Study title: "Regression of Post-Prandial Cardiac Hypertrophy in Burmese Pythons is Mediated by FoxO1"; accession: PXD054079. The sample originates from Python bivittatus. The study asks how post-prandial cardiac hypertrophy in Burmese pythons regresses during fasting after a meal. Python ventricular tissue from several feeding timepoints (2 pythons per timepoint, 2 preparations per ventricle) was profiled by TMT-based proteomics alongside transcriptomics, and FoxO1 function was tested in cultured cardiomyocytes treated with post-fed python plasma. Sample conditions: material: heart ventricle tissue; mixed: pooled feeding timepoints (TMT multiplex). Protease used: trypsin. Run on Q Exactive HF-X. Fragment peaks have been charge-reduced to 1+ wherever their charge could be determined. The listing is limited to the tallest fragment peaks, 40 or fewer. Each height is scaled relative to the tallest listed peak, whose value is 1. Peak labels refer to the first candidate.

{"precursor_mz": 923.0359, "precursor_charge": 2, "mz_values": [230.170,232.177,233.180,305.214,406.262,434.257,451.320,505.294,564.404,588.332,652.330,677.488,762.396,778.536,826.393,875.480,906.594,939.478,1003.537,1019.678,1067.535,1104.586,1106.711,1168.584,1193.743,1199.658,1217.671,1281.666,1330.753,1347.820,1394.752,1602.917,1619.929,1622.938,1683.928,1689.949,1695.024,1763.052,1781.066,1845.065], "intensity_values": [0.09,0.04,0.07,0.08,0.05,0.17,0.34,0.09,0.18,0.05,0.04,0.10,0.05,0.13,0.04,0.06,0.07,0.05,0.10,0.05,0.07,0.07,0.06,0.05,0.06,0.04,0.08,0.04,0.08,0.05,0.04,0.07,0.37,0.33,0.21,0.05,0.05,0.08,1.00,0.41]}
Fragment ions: 305.214 (whole tag), 406.262 (a1), 434.257 (b1), 451.320 (y1), 505.294 (b2), 564.404 (y2), 588.332 (b3-CH4SO), 652.330 (b3), 677.488 (y3), 762.396 (b5-CH4SO), 778.536 (y4), 826.393 (b5), 875.480 (b6-CH4SO), 906.594 (y5), 939.478 (b6), 1003.537 (b7-CH4SO), 1019.678 (y6), 1067.535 (b7), 1104.586 (b8-CH4SO), 1106.711 (y7), 1168.584 (b8), 1193.743 (y8), 1217.671 (b9-CH4SO), 1281.666 (b9), 1330.753 (b10-CH4SO), 1347.820 (y10-CH4SO), 1394.752 (b10), 1845.065 (precursor)
Peptide call: [TMTpro]-EAM[Oxidation]SSLQTLLK[TMTpro]
Confidence in the match: firm, 99%
Formula: C68[13C]14H143N15[15N]4O25S
Theoretical neutral mass: 1844.0574 Da
Precursor error: -0.1 ppm
Intensity explained: 53%
Bond coverage: 10 of 10
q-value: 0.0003
From protein: Leucine-rich PPR motif-containing protein, mitochondrial (LRPPRC, A0A9F2NB06)
Position in protein: 1104-1114
Order not shown by the fragments: none